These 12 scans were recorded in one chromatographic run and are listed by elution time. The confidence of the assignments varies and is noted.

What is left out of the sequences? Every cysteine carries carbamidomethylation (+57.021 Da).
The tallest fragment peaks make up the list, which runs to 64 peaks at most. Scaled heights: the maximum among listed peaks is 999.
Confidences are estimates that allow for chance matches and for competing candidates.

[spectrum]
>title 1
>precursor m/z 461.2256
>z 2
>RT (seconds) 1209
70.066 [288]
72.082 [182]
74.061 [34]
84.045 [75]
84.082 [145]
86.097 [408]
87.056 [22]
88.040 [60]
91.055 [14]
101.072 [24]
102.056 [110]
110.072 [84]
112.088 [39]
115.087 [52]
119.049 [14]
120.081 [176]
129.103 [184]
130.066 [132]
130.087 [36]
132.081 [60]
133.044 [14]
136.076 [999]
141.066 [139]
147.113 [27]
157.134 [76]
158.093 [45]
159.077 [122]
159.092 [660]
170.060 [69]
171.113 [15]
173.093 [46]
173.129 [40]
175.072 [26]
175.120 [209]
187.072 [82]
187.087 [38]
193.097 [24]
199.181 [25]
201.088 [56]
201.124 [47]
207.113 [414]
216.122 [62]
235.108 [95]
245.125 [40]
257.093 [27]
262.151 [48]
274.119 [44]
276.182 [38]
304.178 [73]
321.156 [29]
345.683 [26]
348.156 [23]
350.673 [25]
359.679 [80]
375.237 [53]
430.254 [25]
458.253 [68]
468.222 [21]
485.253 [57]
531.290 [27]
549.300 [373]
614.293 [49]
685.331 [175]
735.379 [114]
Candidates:
  ADWSSLSR, near certain
Precursor error: +1.6 ppm | Bonds covered: 5 of 7 | Measured neutral mass: 920.437 Da | Residues whose order the peaks leave open: A1-D2
Peak annotations:
159.092 → Imm-W
86.097 → Imm-L/I
549.300 → y5
175.120 → y1
159.077 → a2
735.379 → y6
187.072 → b2
359.679 → y6-17^2+
88.040 → Imm-D
375.237 → y3
262.151 → y2
158.093 → y1-17
245.125 → y2-17
112.088 → Imm-R-17
531.290 → y5-18

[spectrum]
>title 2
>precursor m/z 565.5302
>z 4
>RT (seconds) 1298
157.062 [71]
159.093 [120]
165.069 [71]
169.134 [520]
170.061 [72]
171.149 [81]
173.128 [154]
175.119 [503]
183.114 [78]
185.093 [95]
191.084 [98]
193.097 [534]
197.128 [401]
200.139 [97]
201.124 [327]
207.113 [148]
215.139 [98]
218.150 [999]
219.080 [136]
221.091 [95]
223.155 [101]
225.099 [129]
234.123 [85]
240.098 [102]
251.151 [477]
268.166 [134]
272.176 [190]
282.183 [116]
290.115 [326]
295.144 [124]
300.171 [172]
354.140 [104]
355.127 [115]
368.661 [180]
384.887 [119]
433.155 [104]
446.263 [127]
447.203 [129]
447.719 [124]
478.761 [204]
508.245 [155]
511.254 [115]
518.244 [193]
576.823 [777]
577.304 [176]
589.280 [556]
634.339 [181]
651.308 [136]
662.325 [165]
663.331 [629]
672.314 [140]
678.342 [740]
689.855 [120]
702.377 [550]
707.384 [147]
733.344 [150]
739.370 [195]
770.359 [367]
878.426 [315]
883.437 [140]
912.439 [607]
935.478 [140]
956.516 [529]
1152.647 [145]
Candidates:
  LWM[Oxidation]AAM[Oxidation]QQDPVASSHKIDAK, very likely
Precursor error: +4.1 ppm | Bonds covered: 9 of 19 | Measured neutral mass: 2258.092 Da | Residues whose order the peaks leave open: L1-W2, M6-Q8, P10-V11, A12-K16, I17-D18, A19-K20
Peak annotations:
218.150 → y2
576.823 → y11^2+
589.280 → b5
956.516 → y9
201.124 → y2-17
290.115 → int(M[Oxidation]AA)
478.761 → y9^2+
518.244 → b4
272.176 → a2
634.339 → y12^2+
300.171 → b2
1152.647 → y11
672.314 → b6-64
268.166 → int(PVA)
447.203 → b3
446.263 → y4
689.855 → y13-17^2+
159.093 → Imm-W
384.887 → y11^3+
200.139 → y2-18

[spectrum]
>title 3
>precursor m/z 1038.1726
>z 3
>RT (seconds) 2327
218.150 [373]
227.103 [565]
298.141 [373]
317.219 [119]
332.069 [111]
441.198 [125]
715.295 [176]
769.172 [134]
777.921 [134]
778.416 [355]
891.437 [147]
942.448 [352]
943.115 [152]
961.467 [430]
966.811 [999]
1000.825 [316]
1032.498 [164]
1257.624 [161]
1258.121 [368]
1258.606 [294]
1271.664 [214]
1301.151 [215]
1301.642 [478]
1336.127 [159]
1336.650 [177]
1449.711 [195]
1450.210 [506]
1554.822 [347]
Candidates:
  [Acetyl]-ATPEASGSGEKVEGSEPSVTYYRLEEVAK, very likely
Precursor error: +2.4 ppm | Bonds covered: 8 of 28 | Measured neutral mass: 3111.496 Da | Residues whose order the peaks leave open: A1-T2, P3-E4, G7-E16, P17-V19, T20-E26, A28-K29
Peak annotations:
966.811 → y27^3+
1450.210 → y27^2+ isotope
1301.642 → y24^2+ isotope
218.150 → y2
298.141 → int(PEA)
1258.121 → y23^2+ isotope
1554.822 → y13
1301.151 → y24^2+
1271.664 → y10
1449.711 → y27^2+
1336.650 → y25^2+
1032.498 → precursor-17^3+
1257.624 → y23^2+
777.921 → y13^2+
441.198 → b4
317.219 → y3

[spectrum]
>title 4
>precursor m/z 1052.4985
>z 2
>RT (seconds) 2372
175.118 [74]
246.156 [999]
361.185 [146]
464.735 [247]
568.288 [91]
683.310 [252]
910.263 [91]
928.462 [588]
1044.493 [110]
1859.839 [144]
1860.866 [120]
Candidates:
  AMGNLQIDFADPQRADDAR, toss-up
Measured neutral mass: 2102.982 Da
Peak annotations:
246.156 → y2
928.462 → y8
683.310 → int(PQRADD)
361.185 → y3
1044.493 → b10-17
568.288 → int(PQRAD)
175.118 → y1

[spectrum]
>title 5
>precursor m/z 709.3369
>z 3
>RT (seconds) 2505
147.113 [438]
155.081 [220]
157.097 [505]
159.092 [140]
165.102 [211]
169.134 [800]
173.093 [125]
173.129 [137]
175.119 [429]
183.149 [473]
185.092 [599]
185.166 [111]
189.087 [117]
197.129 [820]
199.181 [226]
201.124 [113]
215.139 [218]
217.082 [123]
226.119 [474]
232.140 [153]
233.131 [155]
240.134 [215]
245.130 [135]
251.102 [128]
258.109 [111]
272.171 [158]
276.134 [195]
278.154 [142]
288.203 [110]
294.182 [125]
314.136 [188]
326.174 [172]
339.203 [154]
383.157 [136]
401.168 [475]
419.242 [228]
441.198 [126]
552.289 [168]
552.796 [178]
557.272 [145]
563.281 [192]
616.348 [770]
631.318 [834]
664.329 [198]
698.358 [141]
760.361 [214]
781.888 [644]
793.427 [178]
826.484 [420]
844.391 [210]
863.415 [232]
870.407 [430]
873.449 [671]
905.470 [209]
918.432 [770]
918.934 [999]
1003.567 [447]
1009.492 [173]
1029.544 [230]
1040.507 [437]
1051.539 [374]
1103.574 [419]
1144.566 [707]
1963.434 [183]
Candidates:
  SPTDYPVEDAFCKPQLMK, very likely
Precursor error: +1.3 ppm | Bonds covered: 8 of 17 | Measured neutral mass: 2124.989 Da | Residues whose order the peaks leave open: S1-P2, T3-D4, P6-V7, E8-A10, F11-K13, P14-L16
Peak annotations:
616.348 → y5
781.888 → y13^2+
185.092 → b2
157.097 → a2
401.168 → b4
147.113 → y1
1051.539 → y8
863.415 → y14^2+
760.361 → b7
314.136 → int(PTD)
339.203 → int(PQL)
278.154 → y2
383.157 → b4-18
441.198 → int(PVED)

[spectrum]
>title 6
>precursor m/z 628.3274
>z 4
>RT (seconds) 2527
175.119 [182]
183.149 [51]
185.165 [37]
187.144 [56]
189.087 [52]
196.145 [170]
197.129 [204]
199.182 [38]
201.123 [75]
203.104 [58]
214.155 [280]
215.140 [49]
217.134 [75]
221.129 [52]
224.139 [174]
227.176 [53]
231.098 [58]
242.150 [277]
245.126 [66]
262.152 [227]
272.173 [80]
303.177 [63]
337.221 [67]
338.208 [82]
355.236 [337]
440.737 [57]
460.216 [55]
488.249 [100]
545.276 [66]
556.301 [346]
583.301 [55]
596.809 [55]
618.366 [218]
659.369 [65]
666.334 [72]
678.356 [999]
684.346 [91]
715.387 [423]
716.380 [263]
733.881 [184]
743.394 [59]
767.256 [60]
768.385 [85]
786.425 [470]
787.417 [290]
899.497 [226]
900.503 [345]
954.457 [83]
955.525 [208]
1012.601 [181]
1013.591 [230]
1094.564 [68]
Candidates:
  QLHGFTITEQPFPLQREPESR, very likely
Precursor error: +3.6 ppm | Bonds covered: 8 of 20 | Measured neutral mass: 2509.280 Da | Residues whose order the peaks leave open: Q1-L2, H3-F5, I7-Q10, P11-F12, P13-E17, P18-E19
Peak annotations:
678.356 → y11^2+
556.301 → y9^2+
214.155 → a2
242.150 → b2
262.152 → y2
733.881 → y12-17^2+
175.119 → y1
224.139 → b2-18
488.249 → y4
684.346 → b6
666.334 → b6-18
1094.564 → y9-17
245.126 → y2-17
440.737 → b8-18^2+
583.301 → b5

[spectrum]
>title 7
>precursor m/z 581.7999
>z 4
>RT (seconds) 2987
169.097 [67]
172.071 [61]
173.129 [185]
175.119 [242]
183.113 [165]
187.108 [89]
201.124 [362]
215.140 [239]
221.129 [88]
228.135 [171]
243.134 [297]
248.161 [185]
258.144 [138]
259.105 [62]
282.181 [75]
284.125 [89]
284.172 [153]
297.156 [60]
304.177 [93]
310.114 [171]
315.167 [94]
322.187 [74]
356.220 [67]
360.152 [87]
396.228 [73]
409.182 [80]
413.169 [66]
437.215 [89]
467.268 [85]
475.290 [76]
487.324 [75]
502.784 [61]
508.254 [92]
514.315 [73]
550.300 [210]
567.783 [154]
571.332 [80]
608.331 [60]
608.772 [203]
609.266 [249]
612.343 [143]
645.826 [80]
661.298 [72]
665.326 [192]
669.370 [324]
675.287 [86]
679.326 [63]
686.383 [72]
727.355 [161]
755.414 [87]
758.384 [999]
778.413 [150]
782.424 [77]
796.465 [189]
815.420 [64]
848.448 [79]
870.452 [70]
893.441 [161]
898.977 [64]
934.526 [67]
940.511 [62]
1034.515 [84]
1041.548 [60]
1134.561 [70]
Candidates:
  RFPLEDIPADETSAAQWLHK, very likely
Precursor error: +4.6 ppm | Bonds covered: 9 of 19 | Measured neutral mass: 2323.170 Da | Residues whose order the peaks leave open: R1-F2, P3-L4, P8-E11, S13-A14, A15-L18, H19-K20
Peak annotations:
758.384 → b6
727.355 → y13^2+
284.172 → y2
304.177 → b2
284.125 → int(PAD)
782.424 → y6
282.181 → int(IPA)
322.187 → b5^2+
514.315 → b4
413.169 → int(PADE)
940.511 → y8
1041.548 → y9

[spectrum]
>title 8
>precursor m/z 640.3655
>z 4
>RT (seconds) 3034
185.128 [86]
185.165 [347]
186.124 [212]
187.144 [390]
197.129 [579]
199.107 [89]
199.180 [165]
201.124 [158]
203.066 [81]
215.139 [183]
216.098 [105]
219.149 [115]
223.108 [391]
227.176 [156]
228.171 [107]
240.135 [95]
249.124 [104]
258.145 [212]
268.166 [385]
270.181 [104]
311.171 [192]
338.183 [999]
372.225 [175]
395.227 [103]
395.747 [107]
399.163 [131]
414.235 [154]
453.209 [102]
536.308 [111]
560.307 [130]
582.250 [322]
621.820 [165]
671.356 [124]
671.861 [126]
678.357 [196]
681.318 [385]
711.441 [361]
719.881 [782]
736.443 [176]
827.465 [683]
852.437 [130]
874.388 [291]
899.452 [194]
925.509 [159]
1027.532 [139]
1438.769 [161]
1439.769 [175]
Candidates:
  ATLVKPTPVNVPVSQKFTDLFEK, very likely
Precursor error: +6.8 ppm | Bonds covered: 6 of 22 | Measured neutral mass: 2557.433 Da | Residues whose order the peaks leave open: A1-T7, P8-V11, S14-K16, F17-D19, L20-K23
Peak annotations:
719.881 → y12^2+
268.166 → b3-18
711.441 → b7
258.145 → y2-18
899.452 → y7
311.171 → int(PVN)
1439.769 → y12 isotope
621.820 → y10^2+
1438.769 → y12
671.861 → y11^2+ isotope
671.356 → y11^2+
536.308 → y4
395.747 → b8-18^2+
395.227 → int(PTPV)

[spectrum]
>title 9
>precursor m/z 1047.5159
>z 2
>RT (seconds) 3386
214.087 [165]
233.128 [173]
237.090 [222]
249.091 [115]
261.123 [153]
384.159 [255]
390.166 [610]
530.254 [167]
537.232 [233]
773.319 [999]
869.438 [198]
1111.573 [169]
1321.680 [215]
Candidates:
  TNGKEPELLEPIPYEFM[Oxidation]A, very likely
Precursor error: +6.9 ppm | Bonds covered: 6 of 17 | Measured neutral mass: 2093.017 Da | Residues whose order the peaks leave open: T1-E5, P6-L8, L9-E10, P11-I12, P13-E15, M17-A18
Peak annotations:
773.319 → y6
390.166 → int(PYE)
384.159 → y3
537.232 → int(PYEF)
237.090 → y2
869.438 → b8
233.128 → int(PY-28)
1111.573 → b10
530.254 → b5
261.123 → int(PY)

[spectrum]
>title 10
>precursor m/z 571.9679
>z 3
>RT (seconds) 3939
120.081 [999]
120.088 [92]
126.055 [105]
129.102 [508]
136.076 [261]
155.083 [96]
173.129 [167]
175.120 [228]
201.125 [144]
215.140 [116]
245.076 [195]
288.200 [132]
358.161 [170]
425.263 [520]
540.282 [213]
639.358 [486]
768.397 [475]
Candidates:
  QSLLDELFEVDHIR, very likely
Precursor error: +5.0 ppm | Bonds covered: 6 of 13 | Measured neutral mass: 1712.882 Da | Residues whose order the peaks leave open: Q1-F8
Peak annotations:
120.081 → Imm-F
425.263 → y3
639.358 → y5
768.397 → y6
175.120 → y1
540.282 → y4
245.076 → int(DE)
358.161 → int(LDE)
173.129 → int(SL-28)
201.125 → int(SL)
288.200 → y2

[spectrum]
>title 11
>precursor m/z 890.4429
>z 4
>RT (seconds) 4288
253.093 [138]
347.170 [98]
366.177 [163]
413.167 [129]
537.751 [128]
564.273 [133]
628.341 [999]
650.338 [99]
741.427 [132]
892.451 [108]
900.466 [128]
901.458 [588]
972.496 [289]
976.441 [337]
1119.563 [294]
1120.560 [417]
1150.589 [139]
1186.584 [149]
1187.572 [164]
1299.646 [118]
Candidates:
  DHLPTPGEEPLILMCGPPPM[Oxidation]IQFACLPNLER, toss-up
  DHLPTPGEEPLILM[Oxidation]CGPPPMIQFACLPNLER, long shot
Too few site-determining ions to place the modification firmly.
Measured neutral mass: 3557.742 Da
Peak annotations, taking the likeliest candidate:
628.341 → y5
901.458 → y7
976.441 → b9
1119.563 → y9
972.496 → y8
366.177 → b3
1186.584 → b11
253.093 → b2
564.273 → b5
741.427 → y6
413.167 → int(PGEE)
1299.646 → b12
650.338 → b12^2+
347.170 → int(QFA)

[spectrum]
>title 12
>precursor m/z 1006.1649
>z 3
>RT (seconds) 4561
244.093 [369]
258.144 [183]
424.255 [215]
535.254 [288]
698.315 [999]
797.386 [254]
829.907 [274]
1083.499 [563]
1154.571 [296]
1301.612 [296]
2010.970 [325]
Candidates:
  AGLTVNDIDIFEINEAFASQAVYCVEK, toss-up
Measured neutral mass: 3015.473 Da
Peak annotations:
698.315 → y5
1083.499 → y9
244.093 → int(NE)
1301.612 → y11
535.254 → y4
797.386 → y6
424.255 → b5-18
258.144 → y2-18

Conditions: Sampled organism(s): Mus musculus. The study asks how glucose availability shapes the cargo of extracellular vesicles released by gastric cancer cells. GAN-KP mouse gastric cancer cells were cultured in normal glucose, high glucose or long-term high glucose (a model of chronic diabetes), and EVs from the conditioned media were profiled by proteomics and transcriptomics. Sample details: strain: GAN-KP gastric cancer cells; material: extracellular vesicles from conditioned medium. The sample was digested using trypsin. Instrument of acquisition: Q Exactive.